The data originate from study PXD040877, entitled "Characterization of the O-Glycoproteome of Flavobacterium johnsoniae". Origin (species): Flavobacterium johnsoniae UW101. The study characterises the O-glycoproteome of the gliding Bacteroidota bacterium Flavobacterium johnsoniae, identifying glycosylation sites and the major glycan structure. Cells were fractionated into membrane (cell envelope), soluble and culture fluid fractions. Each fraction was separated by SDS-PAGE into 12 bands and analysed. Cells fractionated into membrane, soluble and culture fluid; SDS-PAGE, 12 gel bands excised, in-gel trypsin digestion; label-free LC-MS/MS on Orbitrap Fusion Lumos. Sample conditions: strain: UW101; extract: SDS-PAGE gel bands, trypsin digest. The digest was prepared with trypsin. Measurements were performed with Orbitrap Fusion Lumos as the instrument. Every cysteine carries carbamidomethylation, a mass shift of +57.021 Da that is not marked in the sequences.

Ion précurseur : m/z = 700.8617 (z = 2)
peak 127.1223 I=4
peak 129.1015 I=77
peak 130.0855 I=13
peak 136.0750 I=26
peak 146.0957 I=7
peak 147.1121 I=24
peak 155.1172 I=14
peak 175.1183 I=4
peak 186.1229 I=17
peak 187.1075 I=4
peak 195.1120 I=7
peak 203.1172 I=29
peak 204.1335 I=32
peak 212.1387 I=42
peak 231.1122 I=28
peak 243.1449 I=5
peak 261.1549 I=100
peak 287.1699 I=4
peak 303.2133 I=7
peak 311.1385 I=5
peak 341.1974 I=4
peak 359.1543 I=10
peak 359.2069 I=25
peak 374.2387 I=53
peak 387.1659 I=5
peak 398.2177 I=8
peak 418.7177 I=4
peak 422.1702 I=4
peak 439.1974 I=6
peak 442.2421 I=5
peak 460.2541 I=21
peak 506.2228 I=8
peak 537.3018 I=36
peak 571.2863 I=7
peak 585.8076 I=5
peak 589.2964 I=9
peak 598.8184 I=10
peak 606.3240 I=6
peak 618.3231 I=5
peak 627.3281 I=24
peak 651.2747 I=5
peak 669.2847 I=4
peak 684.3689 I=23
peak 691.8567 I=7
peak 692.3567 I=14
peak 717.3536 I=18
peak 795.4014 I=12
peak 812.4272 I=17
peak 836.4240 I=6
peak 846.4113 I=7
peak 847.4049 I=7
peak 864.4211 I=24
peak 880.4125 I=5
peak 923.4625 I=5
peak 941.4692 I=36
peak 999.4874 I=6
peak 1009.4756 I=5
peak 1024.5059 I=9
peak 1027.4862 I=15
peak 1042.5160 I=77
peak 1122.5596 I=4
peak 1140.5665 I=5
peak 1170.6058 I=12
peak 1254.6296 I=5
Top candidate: (+26)-FGKTEQFYLGGK
How sure: 40%
Also possible: other (prob. 60%)
Observed mass: 1399.709 Da
Ion assignments:
129.1015  y1-H2O
130.0855  y1-NH3
136.0750  imm Y
146.0957  a1
147.1121  y1
186.1229  y2-H2O
187.1075  y2-NH3
203.1172  a2
204.1335  y2
231.1122  b2
243.1449  y3-H2O
261.1549  y3
287.1699  internal GKT
311.1385  internal FY
341.1974  b3-H2O
359.1543  internal TEQ
359.2069  b3
374.2387  y4
439.1974  internal QFY
442.2421  b4-H2O
460.2541  b4
506.2228  internal TEQF
537.3018  y5
571.2863  b5-H2O
585.8076  y10 2+
589.2964  b5
684.3689  y6
691.8567  p-H2O 2+
717.3536  b6
795.4014  y7-NH3
812.4272  y7
836.4240  a7
846.4113  b7-H2O
864.4211  b7
923.4625  y8-H2O
941.4692  y8
999.4874  a8
1009.4756  b8-H2O
1024.5059  y9-H2O
1027.4862  b8
1042.5160  y9
1122.5596  b9-H2O
1140.5665  b9
1170.6058  y10